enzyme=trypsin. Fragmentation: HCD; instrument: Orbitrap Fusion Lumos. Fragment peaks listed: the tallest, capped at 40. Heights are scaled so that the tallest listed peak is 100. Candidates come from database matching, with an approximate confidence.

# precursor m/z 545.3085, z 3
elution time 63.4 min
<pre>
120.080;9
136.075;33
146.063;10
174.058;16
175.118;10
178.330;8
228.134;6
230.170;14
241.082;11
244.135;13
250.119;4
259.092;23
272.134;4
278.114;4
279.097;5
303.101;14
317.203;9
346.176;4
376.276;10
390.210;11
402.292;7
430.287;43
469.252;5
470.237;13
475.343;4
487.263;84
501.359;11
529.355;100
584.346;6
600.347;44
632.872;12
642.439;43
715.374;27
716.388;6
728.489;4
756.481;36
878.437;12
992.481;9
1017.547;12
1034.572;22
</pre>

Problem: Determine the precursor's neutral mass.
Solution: 1632.904 Da, which is the difference m/z − 1.00728 multiplied by 3.

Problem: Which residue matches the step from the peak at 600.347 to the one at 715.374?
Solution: Peak-to-peak difference 115.027; matches aspartate (D), residue mass 115.027.

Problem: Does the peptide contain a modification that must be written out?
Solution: Yes, the peptide has a TMT 6/10/11-plex tag on the N-terminus.

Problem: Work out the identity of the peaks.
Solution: 175.118 y1, 390.210 y3, 487.263 y4, 244.135 y4^2, 600.347 y5, 715.374 y6, 878.437 y7, 992.481 y8, 317.203 b1, 430.287 b2, 529.355 b3, 642.439 b4, 756.481 b5, 1034.572 b7, 272.134 y2-17, 469.252 y4-18, 470.237 y4-17, 1017.547 b7-17, 402.292 a2, 501.359 a3, 728.489 a5, 228.134 internal IN, 250.119 internal NY-28, 278.114 internal NY, 279.097 internal YD, 136.075 Y immonium, 230.170 tag ion

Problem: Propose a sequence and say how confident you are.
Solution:
* [+229.1629]-SLVINYDLPTNR | 99%

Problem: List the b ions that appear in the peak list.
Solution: b1, b2, b3, b4, b5 and b7.

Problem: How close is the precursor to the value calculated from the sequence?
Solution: The calculated m/z is 545.3085, so the error is -0.1 ppm.

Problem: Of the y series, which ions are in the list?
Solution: y1, y3, y4, y5, y6, y7 and y8.